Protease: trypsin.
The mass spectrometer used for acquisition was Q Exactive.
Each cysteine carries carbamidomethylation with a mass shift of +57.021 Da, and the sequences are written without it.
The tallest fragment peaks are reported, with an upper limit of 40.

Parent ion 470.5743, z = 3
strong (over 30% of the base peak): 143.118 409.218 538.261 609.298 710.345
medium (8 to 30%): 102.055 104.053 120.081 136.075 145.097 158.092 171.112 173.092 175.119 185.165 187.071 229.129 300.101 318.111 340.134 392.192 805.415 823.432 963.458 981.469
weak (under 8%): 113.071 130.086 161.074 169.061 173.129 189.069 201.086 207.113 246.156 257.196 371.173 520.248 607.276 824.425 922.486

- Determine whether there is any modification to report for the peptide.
  No, none to report.

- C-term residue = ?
  R = arginine.

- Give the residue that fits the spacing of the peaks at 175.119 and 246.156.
  That is a gap of 71.037, so it matches alanine (A) (residue mass 71.037).

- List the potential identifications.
  GIEGMVLTAEYAR (0.99)

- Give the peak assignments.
  Imm-E (102.055); Imm-M (104.053); Imm-Y (136.075); a(2) (143.118); int TA-CO (145.097); y(1)-NH3 (158.092); int GM-CO (161.074); int EG-H2O (169.061); b(2) (171.112); int TA (173.092); y(1) (175.119); int EG (187.071); int GM (189.069); int AE (201.086); y(2)-NH3 (229.129); y(2) (246.156); int EGM-H2O (300.101); int EGM (318.111); y(3)-NH3 (392.192); y(3) (409.218); y(4)-H2O (520.248); y(4) (538.261); y(5) (609.298); y(6) (710.345); y(7)-H2O (805.415); y(7) (823.432)

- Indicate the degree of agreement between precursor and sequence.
  The m/z calculates to 470.5746, so the error is -0.7 ppm.

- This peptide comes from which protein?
  CTP synthase (pyrG, A0AA87NRH1, Treponema medium), residues 362 to 374.